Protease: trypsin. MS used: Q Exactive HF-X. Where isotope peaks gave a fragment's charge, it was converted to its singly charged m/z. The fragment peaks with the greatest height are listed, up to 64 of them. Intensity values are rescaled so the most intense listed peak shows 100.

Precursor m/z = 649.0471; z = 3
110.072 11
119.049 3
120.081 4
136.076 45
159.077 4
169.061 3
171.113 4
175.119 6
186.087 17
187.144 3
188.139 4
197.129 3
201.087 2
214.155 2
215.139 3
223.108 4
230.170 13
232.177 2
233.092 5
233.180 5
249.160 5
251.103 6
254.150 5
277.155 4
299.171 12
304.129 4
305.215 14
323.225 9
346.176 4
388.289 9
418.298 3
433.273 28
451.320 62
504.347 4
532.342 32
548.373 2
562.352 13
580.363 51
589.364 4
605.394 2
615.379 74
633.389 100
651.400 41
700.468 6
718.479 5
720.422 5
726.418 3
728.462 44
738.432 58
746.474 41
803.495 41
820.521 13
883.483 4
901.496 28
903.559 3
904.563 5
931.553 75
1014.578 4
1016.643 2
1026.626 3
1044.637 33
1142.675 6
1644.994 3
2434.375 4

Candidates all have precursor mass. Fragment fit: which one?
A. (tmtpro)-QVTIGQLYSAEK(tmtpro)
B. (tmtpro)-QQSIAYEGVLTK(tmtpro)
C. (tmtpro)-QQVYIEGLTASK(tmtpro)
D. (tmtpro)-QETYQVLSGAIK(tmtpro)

A - (tmtpro)-QVTIGQLYSAEK(tmtpro).

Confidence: secure, 99%
Fragment assignments: 633.389 is b(3) | 931.553 is b(6) | 615.379 is b(3)-H2O | 451.320 is y(1) | 738.432 is y(4) | 580.363 is y(2) | 136.076 is imm. Y | 728.462 is b(4)-H2O | 651.400 is y(3) | 746.474 is b(4) | 803.495 is b(5) | 1044.637 is b(7) | 532.342 is b(2) | 433.273 is b(1) | 901.496 is y(5) | 186.087 is internal GQ | 305.215 is cleaved tag | 562.352 is y(2)-H2O | 299.171 is internal IGQ | 251.103 is internal YS | 720.422 is y(4)-H2O | 249.160 is internal LY-CO | 233.092 is internal YS-H2O | 718.479 is a(4) | 223.108 is internal YS-CO | 171.113 is internal IG | 1014.578 is y(6) | 159.077 is internal SA | 504.347 is a(2) | 883.483 is y(5)-H2O | 277.155 is internal LY | 903.559 is a(6) | 215.139 is internal TI | 187.144 is internal TI-CO | 197.129 is internal TI-H2O | 1026.626 is b(7)-H2O | 201.087 is internal AE | 605.394 is a(3) | 1016.643 is a(7)